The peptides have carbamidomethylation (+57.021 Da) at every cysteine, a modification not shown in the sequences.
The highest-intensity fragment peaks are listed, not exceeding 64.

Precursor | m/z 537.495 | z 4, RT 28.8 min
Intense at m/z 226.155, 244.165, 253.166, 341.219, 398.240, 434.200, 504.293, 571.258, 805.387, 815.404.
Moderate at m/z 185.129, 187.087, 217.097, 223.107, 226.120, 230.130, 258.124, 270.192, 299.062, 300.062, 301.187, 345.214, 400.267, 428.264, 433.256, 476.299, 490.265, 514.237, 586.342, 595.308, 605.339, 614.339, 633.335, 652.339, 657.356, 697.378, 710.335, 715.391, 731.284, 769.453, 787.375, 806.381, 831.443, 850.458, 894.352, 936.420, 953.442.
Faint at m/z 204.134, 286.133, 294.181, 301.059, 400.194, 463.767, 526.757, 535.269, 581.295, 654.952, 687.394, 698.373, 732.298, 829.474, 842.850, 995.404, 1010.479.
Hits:
1. IRYAEGDMKDEEDSYTPK (0.99)
Formula: C91H139N23O35S
Calculated mass: 2145.9525 Da
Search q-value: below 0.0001
From protein: AAA family ATPase (LMXM_09_1220, E9AMX3)
Measured neutral mass: 2145.951 Da
Residues whose order the peaks leave open: I1-R2, G6-D7, K9-E12, S14-Y15, P17-K18
Peak labels: y2-H2O at 226.155, y2 at 244.165, b2-NH3 at 253.166, b2 at 270.192, y3 at 345.214, b3 at 433.256, a4 at 476.299, y4-H2O at 490.265, b4 at 504.293, y5 at 595.308, a5 at 605.339, b5 at 633.335, y6 at 710.335, b7-H2O at 787.375, b7 at 805.387, b8 at 936.420
Further peaks fit a co-eluting peptide: RGTLWTYCHGSDR/3 at m/z 536.92, with b4 at 428.264, y4 at 434.200, y5 at 571.258, b5 at 614.339, b6 at 715.391, y6 at 731.284, y7 at 894.352, y8 at 995.404

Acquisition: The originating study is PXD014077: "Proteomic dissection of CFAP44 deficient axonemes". The biological source of the sample is Leishmania mexicana MHOM/GT/2001/U1103. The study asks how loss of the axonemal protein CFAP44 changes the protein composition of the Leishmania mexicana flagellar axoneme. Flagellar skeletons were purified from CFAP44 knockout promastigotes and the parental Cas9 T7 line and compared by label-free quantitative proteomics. Proteins were digested with trypsin. Acquisition details: instrument Q Exactive, fragmentation HCD.